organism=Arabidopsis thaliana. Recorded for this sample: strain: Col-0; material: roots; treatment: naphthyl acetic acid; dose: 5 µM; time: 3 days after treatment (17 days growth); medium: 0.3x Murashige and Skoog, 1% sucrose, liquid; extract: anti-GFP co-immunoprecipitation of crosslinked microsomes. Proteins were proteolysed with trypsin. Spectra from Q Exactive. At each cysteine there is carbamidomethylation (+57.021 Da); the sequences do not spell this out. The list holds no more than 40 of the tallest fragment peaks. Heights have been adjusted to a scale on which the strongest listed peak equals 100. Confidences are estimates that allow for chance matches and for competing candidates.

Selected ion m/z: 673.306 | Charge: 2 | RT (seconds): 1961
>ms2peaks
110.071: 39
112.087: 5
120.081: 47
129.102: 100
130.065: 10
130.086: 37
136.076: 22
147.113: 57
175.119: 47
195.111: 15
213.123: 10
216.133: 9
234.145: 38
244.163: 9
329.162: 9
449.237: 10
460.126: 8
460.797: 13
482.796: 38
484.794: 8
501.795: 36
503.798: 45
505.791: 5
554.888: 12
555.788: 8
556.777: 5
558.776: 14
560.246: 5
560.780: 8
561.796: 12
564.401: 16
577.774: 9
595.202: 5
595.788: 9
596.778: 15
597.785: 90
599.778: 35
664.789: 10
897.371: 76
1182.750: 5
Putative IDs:
1) FSRDEFDTNSK [0.90]
Formula: C57H84N16O22
Matched intensity: 44%
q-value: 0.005
Observed mass: 1344.597 Da
Residues the ladder does not order: S2-D7, T8-N9
Fragment assignments: 147.113 [y1], 234.145 [y2], 449.237 [y4], 599.778 [y10(2+)], 897.371 [b7], 129.102 [y1-H2O], 130.086 [y1-NH3], 216.133 [y2-H2O], 664.789 [prec-NH3(2+)], 112.087 [Imm-R-NH3], 120.081 [Imm-F]